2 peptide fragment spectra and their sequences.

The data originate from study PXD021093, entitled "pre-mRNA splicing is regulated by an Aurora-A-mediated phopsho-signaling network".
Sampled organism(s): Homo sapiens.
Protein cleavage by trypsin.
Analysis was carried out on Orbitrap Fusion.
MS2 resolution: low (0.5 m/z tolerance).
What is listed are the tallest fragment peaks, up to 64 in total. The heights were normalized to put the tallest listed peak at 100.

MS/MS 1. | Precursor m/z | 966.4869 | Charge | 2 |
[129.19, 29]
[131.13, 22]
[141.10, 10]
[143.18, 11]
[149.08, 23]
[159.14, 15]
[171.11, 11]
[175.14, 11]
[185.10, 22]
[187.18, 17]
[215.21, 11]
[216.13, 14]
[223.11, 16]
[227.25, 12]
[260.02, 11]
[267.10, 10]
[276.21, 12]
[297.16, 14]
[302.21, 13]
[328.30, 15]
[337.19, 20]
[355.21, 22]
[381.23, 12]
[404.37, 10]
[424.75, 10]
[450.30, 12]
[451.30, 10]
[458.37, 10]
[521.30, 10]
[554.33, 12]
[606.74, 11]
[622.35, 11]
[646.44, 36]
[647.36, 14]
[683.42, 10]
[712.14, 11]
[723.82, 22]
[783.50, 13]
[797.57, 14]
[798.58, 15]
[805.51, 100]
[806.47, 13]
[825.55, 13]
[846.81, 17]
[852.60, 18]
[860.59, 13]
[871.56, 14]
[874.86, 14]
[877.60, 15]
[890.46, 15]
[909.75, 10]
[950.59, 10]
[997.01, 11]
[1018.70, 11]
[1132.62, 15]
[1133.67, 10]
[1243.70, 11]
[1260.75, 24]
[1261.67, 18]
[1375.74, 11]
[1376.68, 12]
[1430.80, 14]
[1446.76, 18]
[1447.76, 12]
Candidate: LASTIADNQEQDLEKTR
Confidence: very high
Marked peaks:
175.14	y1+
185.10	b2+
276.21	y2+
355.21	b4-H2O+
404.37	y3+
458.37	a5+
646.44	y5+
647.36	y5+ isotope
871.56	y7-H2O+
1018.70	y8+
1243.70	y10-NH3+
1260.75	y10+
1261.67	y10+ isotope
1375.74	y11+
1446.76	y12+
1447.76	y12+ isotope

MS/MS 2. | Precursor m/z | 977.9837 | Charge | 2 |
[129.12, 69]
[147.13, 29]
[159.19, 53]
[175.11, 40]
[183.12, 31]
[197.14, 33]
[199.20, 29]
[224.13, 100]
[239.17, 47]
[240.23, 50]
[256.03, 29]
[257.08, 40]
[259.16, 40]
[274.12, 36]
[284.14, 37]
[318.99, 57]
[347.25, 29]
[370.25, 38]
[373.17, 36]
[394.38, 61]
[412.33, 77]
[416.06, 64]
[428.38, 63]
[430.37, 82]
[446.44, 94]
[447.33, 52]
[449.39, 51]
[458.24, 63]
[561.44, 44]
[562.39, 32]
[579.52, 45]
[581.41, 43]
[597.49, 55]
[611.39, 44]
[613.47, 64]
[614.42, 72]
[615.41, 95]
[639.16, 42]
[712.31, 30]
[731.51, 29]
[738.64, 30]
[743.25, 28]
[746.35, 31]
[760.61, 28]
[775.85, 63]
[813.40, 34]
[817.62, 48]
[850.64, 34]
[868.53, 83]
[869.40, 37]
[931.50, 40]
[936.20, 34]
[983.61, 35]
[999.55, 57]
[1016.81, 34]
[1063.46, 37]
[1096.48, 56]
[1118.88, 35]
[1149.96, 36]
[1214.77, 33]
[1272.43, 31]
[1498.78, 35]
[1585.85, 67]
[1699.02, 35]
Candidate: KQISSSDILDSAEEFSAK
Confidence: very high
Marked peaks:
129.12	y1-H2O+
147.13	y1+
239.17	b2-H2O+
240.23	b2-NH3+
257.08	b2+
370.25	b3+
581.41	y5+
613.47	b6-H2O+
746.35	b7+
868.53	y8+
869.40	y8+ isotope
983.61	y9+
1096.48	y10+
1498.78	y14+
1585.85	y15+
1699.02	y16+